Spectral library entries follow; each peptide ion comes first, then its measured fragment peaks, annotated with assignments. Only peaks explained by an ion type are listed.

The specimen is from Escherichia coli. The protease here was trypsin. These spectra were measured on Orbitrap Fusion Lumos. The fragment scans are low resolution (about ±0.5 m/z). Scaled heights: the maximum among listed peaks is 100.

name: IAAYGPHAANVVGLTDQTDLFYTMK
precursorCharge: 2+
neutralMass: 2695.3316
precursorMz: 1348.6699
mass: [157.12, 185.11, 278.17, 379.16, 542.25, 682.26, 689.32, 710.30, 753.35, 781.34, 852.34, 966.43, 967.38, 1037.53, 1065.45, 1164.57, 1165.54, 1221.53, 1222.61]
i: [35, 100, 53, 82, 44, 52, 53, 61, 50, 58, 50, 94, 44, 39, 73, 65, 54, 49, 47]
label: ["a2", "b2", "y2", "y3", "y4", "a7", "y5", "b7", "a8", "b8", "b9", "b10", "b10 isotope", "a11", "b11", "b12", "b12 isotope", "b13", "b13 isotope"]
Conf.: confident, 99%

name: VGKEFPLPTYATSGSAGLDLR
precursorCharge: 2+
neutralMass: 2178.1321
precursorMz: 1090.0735
mass: [175.03, 271.16, 285.20, 288.21, 386.07, 396.19, 414.22, 573.24, 875.35, 976.34, 1047.64, 1408.57, 1409.60, 1618.69]
i: [24, 10, 18, 100, 18, 23, 27, 19, 12, 10, 12, 37, 19, 18]
label: ["y1", "y2-NH3", "b3", "y2", "a4 or y3-NH3", "b4-H2O", "b4", "y5", "y9", "y10", "y11", "y14", "y14 isotope", "y16"]
Conf.: confident, 99%